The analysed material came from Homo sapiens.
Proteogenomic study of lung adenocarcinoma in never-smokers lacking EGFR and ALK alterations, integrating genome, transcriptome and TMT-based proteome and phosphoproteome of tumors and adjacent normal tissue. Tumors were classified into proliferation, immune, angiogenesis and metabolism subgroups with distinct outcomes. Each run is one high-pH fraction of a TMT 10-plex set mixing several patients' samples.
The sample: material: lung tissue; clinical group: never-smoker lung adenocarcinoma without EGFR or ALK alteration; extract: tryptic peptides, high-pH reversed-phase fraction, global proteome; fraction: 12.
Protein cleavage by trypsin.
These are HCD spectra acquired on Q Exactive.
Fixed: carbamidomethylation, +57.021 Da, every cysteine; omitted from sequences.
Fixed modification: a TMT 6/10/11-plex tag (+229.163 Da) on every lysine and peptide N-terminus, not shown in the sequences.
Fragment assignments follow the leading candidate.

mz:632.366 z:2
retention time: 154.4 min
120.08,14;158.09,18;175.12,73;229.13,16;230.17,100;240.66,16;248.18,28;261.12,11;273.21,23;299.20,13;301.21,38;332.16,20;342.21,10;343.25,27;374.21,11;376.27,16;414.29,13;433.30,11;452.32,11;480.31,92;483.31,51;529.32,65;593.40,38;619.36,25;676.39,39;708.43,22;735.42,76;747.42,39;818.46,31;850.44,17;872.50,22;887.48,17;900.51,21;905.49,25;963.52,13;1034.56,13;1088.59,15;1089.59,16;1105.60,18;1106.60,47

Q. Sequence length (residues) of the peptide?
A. 10 amino acid residues.

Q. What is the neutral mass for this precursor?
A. (m/z − 1.00728) × 2 = 1262.717 Da.

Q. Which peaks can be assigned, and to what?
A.
| m/z | ion |
|---|---|
| 120.08 | immonium F |
| 158.09 | y1-NH3 |
| 175.12 | y1 |
| 229.13 | y2-NH3 |
| 230.17 | intact tag |
| 273.21 | a1 |
| 301.21 | b1 |
| 342.21 | y3-NH3 |
| 414.29 | b2 |
| 529.32 | b3 |
| 676.39 | b4 |
| 735.42 | y7 |
| 747.42 | b5 |
| 818.46 | b6 |
| 850.44 | y8 |
| 887.48 | b7-H2O |
| 905.49 | b7 |
| 963.52 | y9 |

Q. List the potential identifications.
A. AIDFAASLAR (confidence 0.99)

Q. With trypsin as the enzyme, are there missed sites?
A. There are none.

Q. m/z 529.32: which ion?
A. The peak at m/z 529.32 comes from b3, that is, the first 3 residues (AID), charge 1+.